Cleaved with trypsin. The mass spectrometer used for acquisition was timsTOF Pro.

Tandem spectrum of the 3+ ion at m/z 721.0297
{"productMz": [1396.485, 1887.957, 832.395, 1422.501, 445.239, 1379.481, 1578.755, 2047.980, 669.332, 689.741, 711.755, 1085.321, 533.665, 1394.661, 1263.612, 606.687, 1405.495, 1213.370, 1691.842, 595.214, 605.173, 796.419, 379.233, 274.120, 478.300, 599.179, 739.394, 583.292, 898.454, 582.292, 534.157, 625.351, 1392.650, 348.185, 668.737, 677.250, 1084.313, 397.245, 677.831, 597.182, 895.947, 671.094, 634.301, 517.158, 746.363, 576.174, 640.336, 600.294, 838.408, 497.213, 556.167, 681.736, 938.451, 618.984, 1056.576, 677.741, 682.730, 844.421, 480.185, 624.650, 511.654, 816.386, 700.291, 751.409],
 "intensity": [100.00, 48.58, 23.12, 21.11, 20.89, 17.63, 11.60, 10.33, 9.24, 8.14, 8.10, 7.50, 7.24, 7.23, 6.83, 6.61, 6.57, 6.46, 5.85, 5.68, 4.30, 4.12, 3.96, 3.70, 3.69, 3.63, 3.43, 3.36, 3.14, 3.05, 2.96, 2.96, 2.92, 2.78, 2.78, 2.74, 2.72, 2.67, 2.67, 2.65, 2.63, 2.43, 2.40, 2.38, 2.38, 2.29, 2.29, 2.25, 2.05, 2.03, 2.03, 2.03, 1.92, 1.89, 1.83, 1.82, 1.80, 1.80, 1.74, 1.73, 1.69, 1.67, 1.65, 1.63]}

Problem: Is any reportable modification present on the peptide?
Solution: Yes. The peptide carries the following: carbamidomethylation on C2.

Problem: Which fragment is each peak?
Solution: {"274.120": "b2", "348.185": "y3", "397.245": "PVLS internal", "445.239": "y4", "582.292": "y5", "625.351": "PVLSVE internal", "669.332": "y6", "746.363": "y13²⁺", "751.409": "b7-H2O", "832.395": "y7", "895.947": "y16²⁺", "898.454": "b8", "1263.612": "y11", "1392.650": "y12", "1578.755": "y14", "1691.842": "y15", "1887.957": "y17", "2047.980": "y18"}

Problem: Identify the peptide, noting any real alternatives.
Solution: LC(cam)PVLSVENGFIYSHPSNK
Certainty: confident

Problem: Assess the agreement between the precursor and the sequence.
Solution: The mass error is 0.0 ppm, as the calculated m/z is 721.0297.

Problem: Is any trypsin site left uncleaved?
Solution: It has none.

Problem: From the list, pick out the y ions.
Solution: y3, y4, y5, y6, y7, y11, y12, y13, y14, y15, y16, y17 and y18.